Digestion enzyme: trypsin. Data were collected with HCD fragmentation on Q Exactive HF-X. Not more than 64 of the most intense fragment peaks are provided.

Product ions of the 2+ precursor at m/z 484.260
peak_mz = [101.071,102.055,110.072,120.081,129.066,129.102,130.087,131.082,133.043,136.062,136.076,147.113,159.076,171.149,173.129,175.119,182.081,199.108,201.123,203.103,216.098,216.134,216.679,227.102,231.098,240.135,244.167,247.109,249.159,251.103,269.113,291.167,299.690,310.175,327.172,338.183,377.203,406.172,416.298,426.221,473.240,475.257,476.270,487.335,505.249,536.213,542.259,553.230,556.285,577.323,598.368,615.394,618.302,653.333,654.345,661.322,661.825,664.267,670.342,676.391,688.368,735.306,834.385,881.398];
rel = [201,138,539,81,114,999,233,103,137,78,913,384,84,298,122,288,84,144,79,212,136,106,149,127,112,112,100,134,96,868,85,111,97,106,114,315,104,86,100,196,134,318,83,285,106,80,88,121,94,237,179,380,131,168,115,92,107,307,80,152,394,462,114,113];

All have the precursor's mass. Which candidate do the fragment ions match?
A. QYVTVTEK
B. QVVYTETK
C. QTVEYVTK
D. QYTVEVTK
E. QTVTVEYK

Candidate A. Matched b and y ions stand at 5 for A, 2 for B, 1 for C, 3 for D and 2 for E.

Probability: 99%
Annotation: 101.071 a1+; 102.055 imm. E; 129.102 y1-H2O+; 130.087 y1-NH3+; 136.076 imm. Y; 147.113 y1+; 377.203 y3+; 475.257 p-H2O++; 476.270 y4+; 577.323 y5+; 676.391 y6+